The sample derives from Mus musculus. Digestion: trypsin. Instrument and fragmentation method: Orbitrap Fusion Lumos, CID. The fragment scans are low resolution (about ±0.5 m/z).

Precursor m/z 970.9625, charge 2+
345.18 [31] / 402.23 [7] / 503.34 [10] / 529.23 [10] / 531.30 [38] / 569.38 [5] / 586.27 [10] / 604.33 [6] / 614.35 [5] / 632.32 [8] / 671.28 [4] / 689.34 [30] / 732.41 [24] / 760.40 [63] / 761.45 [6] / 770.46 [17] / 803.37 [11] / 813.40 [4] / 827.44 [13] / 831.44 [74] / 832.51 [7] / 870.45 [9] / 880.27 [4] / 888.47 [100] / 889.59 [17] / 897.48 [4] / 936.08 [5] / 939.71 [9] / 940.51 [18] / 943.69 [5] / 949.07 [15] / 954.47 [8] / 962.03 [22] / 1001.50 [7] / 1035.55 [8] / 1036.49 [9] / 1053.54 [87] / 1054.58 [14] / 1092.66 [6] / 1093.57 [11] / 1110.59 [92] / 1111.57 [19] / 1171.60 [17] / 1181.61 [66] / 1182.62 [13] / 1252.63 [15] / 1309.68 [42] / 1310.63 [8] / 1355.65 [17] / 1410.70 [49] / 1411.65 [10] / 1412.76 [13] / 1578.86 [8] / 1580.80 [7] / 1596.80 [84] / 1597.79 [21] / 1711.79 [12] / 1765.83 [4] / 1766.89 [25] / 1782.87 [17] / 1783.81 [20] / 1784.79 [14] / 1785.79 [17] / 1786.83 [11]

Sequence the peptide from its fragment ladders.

The neutral mass of the precursor (m/z 970.9625, 2+) is 1939.910 Da.

Reading from the C-terminal end, the y series starts at water plus a proton (19.018):
y ion 529.23: +510.21 = a stretch of undetermined residues
y ion 586.27: +57.04 = G
y ion 770.46: +184.19 = a gap (could be A + L/I, or P + S, in either order)
y ion 827.44: +56.98 = G
y ion 940.51: +113.07 = tentatively L/I
y ion 1053.54: +113.03 = tentatively L/I
y ion 1110.59: +57.05 = G
y ion 1181.61: +71.02 = A
y ion 1252.63: +71.02 = A
y ion 1309.68: +57.05 = G
y ion 1410.70: +101.02 = T
y ion 1596.80: +186.10 = a gap (could be W, or A + D, or E + G, or S + V, in either order)
The whole peptide (MH+) lies 344.12 above the last y ion, matching D with the terminal +229.16

b ladder, read from the N-terminal end, beginning with a proton (1.007):
b1 345.18: +344.17 = D with the terminal +229.16
b2 402.23: +57.05 = G
b3 531.30: +129.07 = E
b4 632.32: +101.02 = T
b5 689.34: +57.02 = G
b6 760.40: +71.06 = A
b7 831.44: +71.04 = A
b8 888.47: +57.03 = G
b9 1001.50: +113.03 = tentatively L/I
b11 1171.60: +170.10 = a gap (could be A + V, or G + L/I, in either order)
b13 1355.65: +184.05 = a gap (could be A + L/I, or P + S, in either order)
b14 1412.76: +57.11 = G
b16 1580.80: +168.04 = a gap (could be A + P, in either order)
b ion 1766.89: +186.09 = a gap (could be W, or A + D, or E + G, or S + V, in either order)
What is left from the last b ion to MH+ less water: 156.02 = R

Sequence with mass gaps: [TMT6plex]-DGETGAAG(113.03 Da)(113.07 Da)G(184.05 Da)G(168.04 Da)(186.09 Da)R.

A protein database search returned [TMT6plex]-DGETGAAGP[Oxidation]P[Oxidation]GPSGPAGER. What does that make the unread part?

P[Oxidation] accounts for the 113.03 gap (calc. 113.048).
P[Oxidation] accounts for the 113.07 gap (calc. 113.048).
PS accounts for the 184.05 gap (calc. 184.085).
PA accounts for the 168.04 gap (calc. 168.090).
GE accounts for the 186.09 gap (calc. 186.064).
Total: 1939.907 Da calculated, 1939.910 Da from the precursor.

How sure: good, 90%
Annotation:
ion	m/z
b8	888.47
y12	1110.59
y11	1053.54
y18	1596.80
b7	831.44
y13	1181.61
b6	760.40
y16	1410.70
y15	1309.68
b3	531.30
b1	345.18
b5	689.34
b18	1766.89
a6	732.41
prec-H2O²⁺	962.03
y18 isotope	1597.79
y12 isotope	1111.57
y10	940.51
y8	770.46
b13	1355.65
b8 isotope	889.59
b11	1171.60
y14	1252.63
y11 isotope	1054.58
y13 isotope	1182.62
y9	827.44
b14	1412.76
y12-NH3	1093.57
a7	803.37
a3	503.34
y6	586.27
y16 isotope	1411.65
y5	529.23
y11-NH3	1036.49
b8-H2O	870.45
y18-H2O	1578.86
y15 isotope	1310.63
y11-H2O	1035.55
b4	632.32
b16	1580.80
b9	1001.50
b7 isotope	832.51
b2	402.23
b6 isotope	761.45
a4	604.33
y12-H2O	1092.66
y6-NH3	569.38
b4-H2O	614.35
b7-H2O	813.40
b5-H2O	671.28